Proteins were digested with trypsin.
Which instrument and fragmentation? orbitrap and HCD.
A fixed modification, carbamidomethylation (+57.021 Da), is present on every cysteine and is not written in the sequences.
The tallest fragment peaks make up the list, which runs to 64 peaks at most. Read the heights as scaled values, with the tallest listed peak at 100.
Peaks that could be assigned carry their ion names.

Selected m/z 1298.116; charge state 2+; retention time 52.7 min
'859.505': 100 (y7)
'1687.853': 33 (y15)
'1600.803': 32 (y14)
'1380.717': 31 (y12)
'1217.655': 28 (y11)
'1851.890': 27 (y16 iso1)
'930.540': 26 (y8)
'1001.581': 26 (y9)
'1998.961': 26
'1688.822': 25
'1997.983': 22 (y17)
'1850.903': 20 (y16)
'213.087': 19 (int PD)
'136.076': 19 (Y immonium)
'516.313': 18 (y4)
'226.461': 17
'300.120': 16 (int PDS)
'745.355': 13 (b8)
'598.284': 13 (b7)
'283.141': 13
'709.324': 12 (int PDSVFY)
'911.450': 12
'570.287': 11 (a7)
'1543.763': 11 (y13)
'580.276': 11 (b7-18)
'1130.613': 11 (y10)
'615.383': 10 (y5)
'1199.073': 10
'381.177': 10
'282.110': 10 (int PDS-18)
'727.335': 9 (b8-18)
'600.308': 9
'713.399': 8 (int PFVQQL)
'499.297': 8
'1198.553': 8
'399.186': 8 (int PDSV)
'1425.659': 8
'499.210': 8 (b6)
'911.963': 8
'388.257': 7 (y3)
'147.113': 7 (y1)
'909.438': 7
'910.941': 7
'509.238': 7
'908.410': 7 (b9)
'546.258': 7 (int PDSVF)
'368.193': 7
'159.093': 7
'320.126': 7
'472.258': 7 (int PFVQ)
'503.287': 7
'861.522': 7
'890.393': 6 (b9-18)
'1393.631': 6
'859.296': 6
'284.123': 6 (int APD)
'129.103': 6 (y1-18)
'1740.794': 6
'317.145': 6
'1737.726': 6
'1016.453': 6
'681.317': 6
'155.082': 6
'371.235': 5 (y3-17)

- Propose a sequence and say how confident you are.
  1. GAAPDSVFYSGYYSEAAPFVQQLK: highly likely